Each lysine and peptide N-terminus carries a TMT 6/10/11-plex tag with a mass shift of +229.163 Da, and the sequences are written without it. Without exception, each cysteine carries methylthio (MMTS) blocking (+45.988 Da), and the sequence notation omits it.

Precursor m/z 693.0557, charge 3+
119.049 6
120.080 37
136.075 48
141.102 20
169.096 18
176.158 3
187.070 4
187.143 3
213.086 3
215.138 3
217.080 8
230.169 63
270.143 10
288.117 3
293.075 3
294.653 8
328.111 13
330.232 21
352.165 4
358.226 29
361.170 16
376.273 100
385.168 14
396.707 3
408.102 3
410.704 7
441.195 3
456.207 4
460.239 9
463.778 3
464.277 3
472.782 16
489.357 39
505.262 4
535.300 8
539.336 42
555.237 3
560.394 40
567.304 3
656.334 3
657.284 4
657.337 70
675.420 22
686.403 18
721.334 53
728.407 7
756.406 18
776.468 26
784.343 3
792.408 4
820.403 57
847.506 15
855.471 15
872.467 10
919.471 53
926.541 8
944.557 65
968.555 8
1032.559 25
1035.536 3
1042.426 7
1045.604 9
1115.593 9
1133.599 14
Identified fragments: 141.102 -> internal-PA-CO, 169.096 -> internal-PA, 187.070 -> internal-DA, 187.143 -> internal-LT-CO, 215.138 -> internal-LT, 217.080 -> internal-TD, 230.169 -> tag ion, 270.143 -> internal-TPA, 288.117 -> internal-ATD, 330.232 -> a1, 358.226 -> b1, 376.273 -> y1, 385.168 -> internal-PATD, 456.207 -> internal-PATDA, 463.778 -> y7-H2O^2+, 464.277 -> y7-H2O^2+ 13C, 472.782 -> y7^2+, 489.357 -> y2, 505.262 -> b2, 560.394 -> y3, 657.337 -> b4-CH4SO, 675.420 -> y4, 721.334 -> b4, 756.406 -> b5-CH4SO, 776.468 -> y5, 792.408 -> a5, 820.403 -> b5, 847.506 -> y6, 855.471 -> b6-CH4SO, 919.471 -> b6, 926.541 -> y7-H2O, 944.557 -> y7, 968.555 -> b7-CH4SO, 1032.559 -> b7, 1045.604 -> y8, 1115.593 -> b8-H2O, 1133.599 -> b8
Leading candidate: QM[Oxidation]TDVVLTPATDALK, high
Mods: oxidation on M2
Molecular formula: C85[13C]8H159N19[15N]2O29S
Share of listed intensity explained: 76%
Neutral mass: 2076.145 Da
Order not shown by the fragments: T3-D4

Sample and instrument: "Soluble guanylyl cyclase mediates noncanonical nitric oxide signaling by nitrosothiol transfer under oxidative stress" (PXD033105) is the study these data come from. The study covers Mus musculus and Rattus norvegicus. Cleavage enzyme: trypsin. Instrument for these spectra: Q Exactive HF.